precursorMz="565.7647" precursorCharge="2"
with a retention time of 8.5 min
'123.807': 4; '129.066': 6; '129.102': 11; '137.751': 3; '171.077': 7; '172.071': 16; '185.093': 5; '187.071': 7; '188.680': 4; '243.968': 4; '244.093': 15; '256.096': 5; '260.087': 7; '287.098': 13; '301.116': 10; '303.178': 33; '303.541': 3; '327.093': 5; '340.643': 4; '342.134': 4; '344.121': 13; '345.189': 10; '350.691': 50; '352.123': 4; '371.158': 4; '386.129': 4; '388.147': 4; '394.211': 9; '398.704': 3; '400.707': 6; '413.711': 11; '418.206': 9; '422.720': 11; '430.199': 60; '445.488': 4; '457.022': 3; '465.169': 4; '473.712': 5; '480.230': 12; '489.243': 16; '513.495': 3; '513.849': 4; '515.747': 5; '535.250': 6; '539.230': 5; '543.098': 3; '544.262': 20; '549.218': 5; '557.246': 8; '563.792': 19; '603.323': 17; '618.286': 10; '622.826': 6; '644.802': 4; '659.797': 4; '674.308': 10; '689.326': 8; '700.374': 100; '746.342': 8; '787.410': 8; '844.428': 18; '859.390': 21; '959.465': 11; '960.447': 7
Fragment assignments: 303.18 y3 +GAR; 418.21 y4 +D; 603.32 y6 +GK; 700.37 y7 +P; 350.69 y7(2+); 787.41 y8 +S; 394.21 y8(2+); 844.43 y9 +G; 422.72 y9(2+); 959.47 y10 +D; 480.23 y10(2+); 515.75 y11(2+) +A; 172.07 b2 +[Carbamyl]-GA; 287.10 b3 +D; 344.12 b4 +G; 413.71 y9-H2O(2+); 557.25 precursor-NH3(2+); 129.07 int GA; 185.09 int SP; 187.07 int AD; 244.09 int ADG; 260.09 int DGS
Candidate: [Carbamyl]-GADGSPGKDGAR (prob. 85%); or other (prob. 15%)
Mods: carbamylation on the N-terminus; Precursor mass error: +3.2 ppm; Explained intensity: 53%; Cleavages seen: 8 of 11; Protein match: Collagen alpha-1(I) chain (Col1a1, P11087); Protein positions: 741-752

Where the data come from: The sample was prepared from Mus musculus. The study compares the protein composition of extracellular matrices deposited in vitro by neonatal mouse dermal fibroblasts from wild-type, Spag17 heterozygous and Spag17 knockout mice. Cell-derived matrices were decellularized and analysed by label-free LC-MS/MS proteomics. Conditions of this sample: material: extracellular matrix deposited by neonatal dermal fibroblasts; genotype: wild type; extract: decellularized matrix, urea solubilized, deglycosylated, Lys-C/trypsin digest. The digest was prepared with trypsin. The instrument was LTQ Orbitrap Velos.